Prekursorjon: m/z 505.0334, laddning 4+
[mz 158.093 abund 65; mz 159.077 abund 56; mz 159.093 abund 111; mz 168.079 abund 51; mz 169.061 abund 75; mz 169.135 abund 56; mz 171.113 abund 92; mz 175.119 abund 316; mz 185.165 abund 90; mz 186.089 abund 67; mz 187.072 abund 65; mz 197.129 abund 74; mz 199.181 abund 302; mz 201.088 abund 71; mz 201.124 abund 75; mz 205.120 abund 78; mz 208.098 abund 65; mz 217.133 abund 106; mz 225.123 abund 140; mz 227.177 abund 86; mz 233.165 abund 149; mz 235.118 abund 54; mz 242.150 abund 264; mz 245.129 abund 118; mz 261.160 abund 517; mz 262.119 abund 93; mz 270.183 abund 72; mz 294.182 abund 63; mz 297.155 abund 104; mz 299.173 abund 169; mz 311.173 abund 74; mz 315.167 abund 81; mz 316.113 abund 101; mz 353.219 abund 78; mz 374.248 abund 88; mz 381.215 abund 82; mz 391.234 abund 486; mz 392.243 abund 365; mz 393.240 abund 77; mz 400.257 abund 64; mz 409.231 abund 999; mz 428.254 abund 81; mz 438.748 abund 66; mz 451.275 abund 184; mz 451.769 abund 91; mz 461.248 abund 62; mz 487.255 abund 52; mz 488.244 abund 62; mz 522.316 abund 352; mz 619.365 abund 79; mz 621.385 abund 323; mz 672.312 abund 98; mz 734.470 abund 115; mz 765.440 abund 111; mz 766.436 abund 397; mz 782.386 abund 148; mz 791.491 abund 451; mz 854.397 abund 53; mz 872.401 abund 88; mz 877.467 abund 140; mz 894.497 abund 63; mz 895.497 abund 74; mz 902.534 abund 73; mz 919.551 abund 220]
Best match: IGGTVEDAELIQGLVIPHR
Estimated confidence: almost certain
Formula: C89H149N25O28; Calculated mass: 2016.1004 Da; Mass error: +2.0 ppm; Share of listed intensity explained: 42%; Protein: T-complex protein 1 subunit delta (692795, Q2F6C4); Taxon: Bombyx mori; Precursor neutral mass: 2016.104 Da; Order not shown by the fragments: I1-G2, T4-V5, E6-E9, P17-H18
Labelled peaks: 158.093 [y1-NH3], 171.113 [b2], 175.119 [y1], 205.120 [y3 2+], 270.183 [int GLV], 299.173 [int IQG], 311.173 [b4-H2O], 315.167 [int GGTV], 316.113 [int EDA], 400.257 [a5], 409.231 [y3], 428.254 [b5], 451.769 [y8-NH3 2+], 522.316 [y4], 621.385 [y5], 734.470 [y6], 791.491 [y7], 854.397 [b9-H2O], 872.401 [b9], 895.497 [y16 2+], 919.551 [y8]

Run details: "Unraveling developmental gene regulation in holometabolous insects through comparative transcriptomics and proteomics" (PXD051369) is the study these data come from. The sample was taken from Bombyx mori. Recorded for this sample: material: whole animal; time: egg, freshly laid (white); stage: egg. Protease: trypsin. Instrument: Orbitrap Exploris 480; fragmentation: HCD.